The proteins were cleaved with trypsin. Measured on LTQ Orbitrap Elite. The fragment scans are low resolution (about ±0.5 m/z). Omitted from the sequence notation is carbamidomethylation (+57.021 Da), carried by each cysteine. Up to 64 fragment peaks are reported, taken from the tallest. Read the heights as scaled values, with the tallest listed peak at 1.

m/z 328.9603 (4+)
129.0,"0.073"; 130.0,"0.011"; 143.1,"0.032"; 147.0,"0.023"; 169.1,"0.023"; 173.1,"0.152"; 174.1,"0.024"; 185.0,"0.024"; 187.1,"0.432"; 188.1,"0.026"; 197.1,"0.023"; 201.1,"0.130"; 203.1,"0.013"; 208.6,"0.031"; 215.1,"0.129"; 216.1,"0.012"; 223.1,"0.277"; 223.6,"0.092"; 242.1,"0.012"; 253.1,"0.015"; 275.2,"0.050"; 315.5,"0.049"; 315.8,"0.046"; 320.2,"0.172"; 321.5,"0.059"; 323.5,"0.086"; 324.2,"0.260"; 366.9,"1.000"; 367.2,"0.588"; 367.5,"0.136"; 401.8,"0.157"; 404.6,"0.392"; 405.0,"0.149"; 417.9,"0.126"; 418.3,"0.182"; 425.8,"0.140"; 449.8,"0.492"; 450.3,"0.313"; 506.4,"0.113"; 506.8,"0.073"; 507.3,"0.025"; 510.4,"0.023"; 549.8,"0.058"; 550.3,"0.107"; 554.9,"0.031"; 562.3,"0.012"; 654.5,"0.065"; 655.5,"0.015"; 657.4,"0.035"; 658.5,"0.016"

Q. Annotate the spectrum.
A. y1 +K (147.0), y2 +K (275.2), y4(2+) +AV (223.1), y6 +PD (657.4), y8(2+) +IK (449.8), y9(2+) +I (506.4), y10(2+) +S (550.3), y10(3+) (366.9), y11(3+) +L (404.6), b2 +TL (215.1), b2-H2O (197.1), b5-H2O (510.4), b8-H2O(2+) (425.8), a2 (187.1), y6 iso1 (658.5)

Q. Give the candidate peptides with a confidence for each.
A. TLSIIKPDAVKK
Assignment confidence: firm, 99%